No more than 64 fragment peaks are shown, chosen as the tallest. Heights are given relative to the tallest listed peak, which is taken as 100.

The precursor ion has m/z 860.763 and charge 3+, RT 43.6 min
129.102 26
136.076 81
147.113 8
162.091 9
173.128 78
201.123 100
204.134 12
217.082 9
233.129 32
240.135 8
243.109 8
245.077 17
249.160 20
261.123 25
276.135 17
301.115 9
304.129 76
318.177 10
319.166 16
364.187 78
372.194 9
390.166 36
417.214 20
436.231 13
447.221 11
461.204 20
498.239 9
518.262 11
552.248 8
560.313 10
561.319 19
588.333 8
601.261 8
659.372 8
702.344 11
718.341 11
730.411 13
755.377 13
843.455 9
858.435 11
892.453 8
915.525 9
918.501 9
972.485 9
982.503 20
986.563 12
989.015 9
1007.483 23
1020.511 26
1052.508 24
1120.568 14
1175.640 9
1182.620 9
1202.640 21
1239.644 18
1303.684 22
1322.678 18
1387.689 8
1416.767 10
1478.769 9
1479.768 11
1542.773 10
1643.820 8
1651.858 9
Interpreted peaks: 204.134 (y2) | 498.239 (y4) | 755.377 (y6) | 982.503 (y9) | 1182.620 (y11) | 1239.644 (y12) | 1542.773 (y15) | 1643.820 (y16) | 1052.508 (y20(2+)) | 201.123 (b2) | 364.187 (b3) | 918.501 (y9-CH4SO) | 1175.640 (y12-CH4SO) | 1322.678 (y13-CH4SO) | 1478.769 (y15-CH4SO) | 1020.511 (b9-H2O) | 173.128 (a2) | 390.166 (internal PYE) | 461.204 (internal PYEA) | 518.262 (internal IKEM[+15.9949]) | 552.248 (internal KEM[+15.9949]F) | 136.076 (imm Y) | 1479.768 (y15-CH4SO M+1)
Candidate peptides:
- TVYLPYEATGVM[+15.9949]GSIGGIKEM[+15.9949]FKG | 90%
Monoisotopic mass: 2579.2651 Da
Explained intensity: 51%
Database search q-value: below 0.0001

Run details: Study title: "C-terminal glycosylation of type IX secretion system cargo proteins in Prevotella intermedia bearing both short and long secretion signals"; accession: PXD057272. This one is from Prevotella intermedia ATCC 25611 = DSM 20706. The sample: strain: ATCC 25611; medium: brain-heart infusion and tryptic soy broth with hemin, vitamin K and cysteine; time: 24 h growth. Proteolysis: trypsin. Acquisition was done on Orbitrap Fusion Lumos.